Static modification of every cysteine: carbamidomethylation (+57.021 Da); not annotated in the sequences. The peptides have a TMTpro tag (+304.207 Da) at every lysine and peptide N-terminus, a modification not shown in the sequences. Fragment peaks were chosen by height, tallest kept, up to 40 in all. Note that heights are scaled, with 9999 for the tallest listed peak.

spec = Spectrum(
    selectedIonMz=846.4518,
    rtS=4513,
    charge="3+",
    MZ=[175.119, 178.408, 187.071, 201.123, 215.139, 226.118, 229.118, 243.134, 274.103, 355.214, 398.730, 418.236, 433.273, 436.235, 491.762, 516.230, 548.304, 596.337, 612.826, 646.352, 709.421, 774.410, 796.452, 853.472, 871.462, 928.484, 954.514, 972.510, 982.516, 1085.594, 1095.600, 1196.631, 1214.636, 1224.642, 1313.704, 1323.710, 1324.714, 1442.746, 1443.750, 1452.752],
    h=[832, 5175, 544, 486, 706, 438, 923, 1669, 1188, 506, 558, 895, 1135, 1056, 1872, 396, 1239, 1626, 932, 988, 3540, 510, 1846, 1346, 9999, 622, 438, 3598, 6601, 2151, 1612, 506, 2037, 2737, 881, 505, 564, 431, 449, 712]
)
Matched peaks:
| m/z | ion |
|---|---|
| 175.119 | y1 |
| 187.071 | internal-GE |
| 201.123 | internal-LS |
| 215.139 | internal-LT |
| 226.118 | internal-PQ |
| 229.118 | internal-EV |
| 243.134 | internal-EL |
| 274.103 | internal-SGE |
| 433.273 | b1 |
| 436.235 | y8++ |
| 596.337 | b2 |
| 646.352 | y6 |
| 709.421 | b3 |
| 774.410 | y7 |
| 796.452 | b4 |
| 853.472 | b5 |
| 871.462 | y8 |
| 954.514 | a6 |
| 972.510 | y9 |
| 982.516 | b6 |
| 1085.594 | y10 |
| 1095.600 | b7 |
| 1196.631 | y11-H2O |
| 1214.636 | y11 |
| 1224.642 | b8 |
| 1313.704 | y12 |
| 1323.710 | b9 |
| 1324.714 | b9 13C |
| 1442.746 | y13 |
| 1443.750 | y13 13C |
| 1452.752 | b10 |
Putative IDs: {"QYLSGELEVELTPQGTLAER": 0.99}
Molecular formula: C105[13C]7H182N26[15N]2O38; Theoretical neutral mass: 2536.3345 Da; Mass error: -0.4 ppm; Matched intensity: 81%; Bond coverage: 15 of 19; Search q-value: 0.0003; Protein's organism: Homo sapiens; Neutral mass: 2536.334 Da

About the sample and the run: This sample is of Homo sapiens origin. Experimental condition: strain: HCT116; material: cell lysate; extract: soluble fraction after 48-58 °C heat gradient; multiplexed treatments: water control, O-acetyl-ADP-ribose, ADP-ribose, nicotinamide, NAD, AMP (1 mM each). Cleavage enzyme: trypsin. Fragment spectra were generated by HCD and measured on Orbitrap Fusion Lumos.